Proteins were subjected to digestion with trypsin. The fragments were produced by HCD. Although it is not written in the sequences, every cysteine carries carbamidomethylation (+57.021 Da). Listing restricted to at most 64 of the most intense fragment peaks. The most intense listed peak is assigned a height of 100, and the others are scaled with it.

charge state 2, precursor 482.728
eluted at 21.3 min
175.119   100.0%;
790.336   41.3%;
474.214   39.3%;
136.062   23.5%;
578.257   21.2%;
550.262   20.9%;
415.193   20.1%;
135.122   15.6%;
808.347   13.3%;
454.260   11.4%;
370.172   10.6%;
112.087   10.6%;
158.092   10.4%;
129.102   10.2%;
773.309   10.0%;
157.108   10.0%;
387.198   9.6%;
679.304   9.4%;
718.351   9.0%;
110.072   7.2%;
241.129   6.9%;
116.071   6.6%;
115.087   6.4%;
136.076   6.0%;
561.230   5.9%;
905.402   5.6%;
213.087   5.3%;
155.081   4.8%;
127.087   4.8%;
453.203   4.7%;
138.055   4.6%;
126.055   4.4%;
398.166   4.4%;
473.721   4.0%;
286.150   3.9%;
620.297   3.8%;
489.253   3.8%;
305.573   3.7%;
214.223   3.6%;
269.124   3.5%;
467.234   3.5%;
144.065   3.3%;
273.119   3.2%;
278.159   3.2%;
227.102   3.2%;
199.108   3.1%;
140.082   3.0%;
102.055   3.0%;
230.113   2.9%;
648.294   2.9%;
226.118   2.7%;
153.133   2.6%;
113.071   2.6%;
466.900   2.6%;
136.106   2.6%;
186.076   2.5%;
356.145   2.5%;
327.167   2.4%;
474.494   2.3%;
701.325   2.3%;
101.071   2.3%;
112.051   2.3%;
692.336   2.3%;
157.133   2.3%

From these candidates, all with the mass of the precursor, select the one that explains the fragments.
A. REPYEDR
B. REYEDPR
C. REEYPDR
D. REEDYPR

The answer is REEYPDR, option C. Tally of matched b and y ions: 5 for A, 7 for B, 9 for C and 7 for D.

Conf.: very high
Fragment ions:
m/z 175.119: y1
m/z 387.198: y3
m/z 550.262: y4
m/z 679.304: y5
m/z 808.347: y6
m/z 286.150: b2
m/z 415.193: b3
m/z 578.257: b4
m/z 790.336: b6
m/z 157.108: y1-H2O
m/z 158.092: y1-NH3
m/z 273.119: y2-NH3
m/z 370.172: y3-NH3
m/z 269.124: b2-NH3
m/z 398.166: b3-NH3
m/z 561.230: b4-NH3
m/z 773.309: b6-NH3
m/z 473.721: precursor-H2O++
m/z 474.214: precursor-NH3++
m/z 213.087: internal-PD
m/z 102.055: Imm-E
m/z 112.087: Imm-R-NH3
m/z 136.076: Imm-Y